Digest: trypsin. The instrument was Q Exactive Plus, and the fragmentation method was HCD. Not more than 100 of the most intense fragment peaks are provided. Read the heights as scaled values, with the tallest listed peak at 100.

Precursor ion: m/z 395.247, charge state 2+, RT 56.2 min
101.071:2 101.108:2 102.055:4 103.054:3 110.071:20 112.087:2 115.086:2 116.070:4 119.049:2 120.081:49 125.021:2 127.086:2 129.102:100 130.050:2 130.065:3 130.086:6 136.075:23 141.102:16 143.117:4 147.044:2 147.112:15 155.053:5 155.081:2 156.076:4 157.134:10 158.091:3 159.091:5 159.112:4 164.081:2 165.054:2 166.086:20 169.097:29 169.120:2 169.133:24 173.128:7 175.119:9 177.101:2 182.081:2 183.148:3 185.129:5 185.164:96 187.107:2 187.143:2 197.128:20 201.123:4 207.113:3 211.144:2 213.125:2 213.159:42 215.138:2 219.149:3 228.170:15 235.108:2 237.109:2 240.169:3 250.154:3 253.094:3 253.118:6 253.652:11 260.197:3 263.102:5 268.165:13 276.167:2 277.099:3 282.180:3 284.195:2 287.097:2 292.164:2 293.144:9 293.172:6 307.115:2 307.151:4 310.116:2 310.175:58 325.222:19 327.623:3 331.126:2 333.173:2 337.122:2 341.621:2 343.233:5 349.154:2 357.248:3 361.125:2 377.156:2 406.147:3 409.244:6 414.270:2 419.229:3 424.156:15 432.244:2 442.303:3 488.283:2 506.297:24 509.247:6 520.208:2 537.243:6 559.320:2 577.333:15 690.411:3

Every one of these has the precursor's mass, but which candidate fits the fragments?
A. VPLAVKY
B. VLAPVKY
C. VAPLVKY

Final answer: B, VLAPVKY.

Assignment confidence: 0.99
Identified fragments:
101.108 → imm(K)
136.075 → imm(Y)
182.081 → y1
185.164 → a2
213.159 → b2
253.652 → y4(2+)
268.165 → APV internal
282.180 → LAP internal
284.195 → b3
292.164 → y2-H2O
310.175 → y2
325.222 → PVK internal
409.244 → y3
488.283 → y4-H2O
506.297 → y4
577.333 → y5
690.411 → y6